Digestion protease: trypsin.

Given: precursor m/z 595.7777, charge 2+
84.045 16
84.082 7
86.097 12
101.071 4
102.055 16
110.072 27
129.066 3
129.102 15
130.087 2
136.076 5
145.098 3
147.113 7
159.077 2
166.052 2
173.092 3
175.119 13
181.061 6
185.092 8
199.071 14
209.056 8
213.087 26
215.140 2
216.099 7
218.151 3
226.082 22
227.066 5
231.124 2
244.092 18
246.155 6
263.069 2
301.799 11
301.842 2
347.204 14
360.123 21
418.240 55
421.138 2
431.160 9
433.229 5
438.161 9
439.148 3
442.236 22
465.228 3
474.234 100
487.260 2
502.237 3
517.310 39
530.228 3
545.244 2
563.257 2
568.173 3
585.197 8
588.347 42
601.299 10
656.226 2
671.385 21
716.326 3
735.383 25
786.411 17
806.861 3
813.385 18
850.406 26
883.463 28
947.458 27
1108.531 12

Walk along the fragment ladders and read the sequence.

In neutral form, the 2+ precursor at m/z 595.7777 has a mass of 1189.541 Da.

y ladder, read from the C-terminal end, beginning with water plus a proton (19.018):
y1 175.119: +156.101 = R
y2 246.155: +71.036 = A
y3 347.204: +101.049 = T
y4 418.240: +71.036 = A
y5 517.310: +99.070 = V
y6 588.347: +71.037 = A
y7 735.383: +147.036 = M(+15.99)
y8 850.406: +115.023 = D
y9 947.458: +97.052 = P
Remaining mass between the last y ion and MH+: 243.09 = a gap (could be D + Q, or E + N, or G + W, in either order)

Sequence with mass gaps: [243.09 Da]PDM(+15.99)AVATAR.

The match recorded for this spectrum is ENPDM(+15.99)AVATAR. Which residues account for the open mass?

243.09 Da is EN, whose residues add up to 243.086.
Whole peptide: calculated 1189.540 Da, measured 1189.541.

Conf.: 0.99
Explained peaks:
84.045  immonium E-H2O
102.055  a1
145.098  int. AT-CO
173.092  int. AT
175.119  y1
185.092  int. PD-CO
213.087  int. PD
216.099  a2
226.082  b2-H2O
227.066  b2-NH3
244.092  b2
246.155  y2
263.069  int. DM(+15.99)
347.204  y3
360.123  int. PDM(+15.99)
418.240  y4
431.160  int. PDM(+15.99)A
438.161  b4-H2O
439.148  b4-NH3
442.236  y9-CH4SO++
465.228  y9-H2O++
474.234  y9++
517.310  y5
530.228  int. PDM(+15.99)AV
585.197  b5-H2O
588.347  y6
671.385  y7-CH4SO
735.383  y7
786.411  y8-CH4SO
850.406  y8
883.463  y9-CH4SO
947.458  y9